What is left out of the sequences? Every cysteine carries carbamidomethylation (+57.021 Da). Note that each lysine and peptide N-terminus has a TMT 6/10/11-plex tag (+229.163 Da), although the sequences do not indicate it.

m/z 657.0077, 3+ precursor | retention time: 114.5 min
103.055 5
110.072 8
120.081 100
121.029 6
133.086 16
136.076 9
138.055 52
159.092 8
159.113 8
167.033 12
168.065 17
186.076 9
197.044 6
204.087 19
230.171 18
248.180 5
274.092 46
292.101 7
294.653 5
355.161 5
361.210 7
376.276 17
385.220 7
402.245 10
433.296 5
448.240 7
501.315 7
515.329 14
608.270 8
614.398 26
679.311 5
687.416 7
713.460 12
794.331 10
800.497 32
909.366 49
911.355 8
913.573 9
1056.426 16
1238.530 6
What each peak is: 402.245 y3, 515.329 y4, 614.398 y5, 713.460 y6, 800.497 y7, 913.573 y8, 361.210 b1, 448.240 b2, 608.270 b3, 679.311 b4, 794.331 b5, 909.366 b6, 1056.426 b7, 385.220 y3-17, 1238.530 b9-18, 120.081 F immonium, 230.171 whole tag
Proposed peptide: MSCADDFLSVVLNRL
Probability: 99%
Elemental formula: C82[13C]4H142N21[15N]O26S2; Theoretical neutral mass: 1968.0012 Da; Precursor mass error: +0.1 ppm; Share of listed intensity explained: 54%; Cleavages seen: 12 of 14; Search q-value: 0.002; Protein's organism: Canis lupus; Residues the ladder does not order: N13-L15

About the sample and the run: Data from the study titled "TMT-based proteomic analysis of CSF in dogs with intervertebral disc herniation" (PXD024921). Source organism: Canis lupus familiaris. Enzyme: trypsin. What were the spectra measured on? Q Exactive Plus.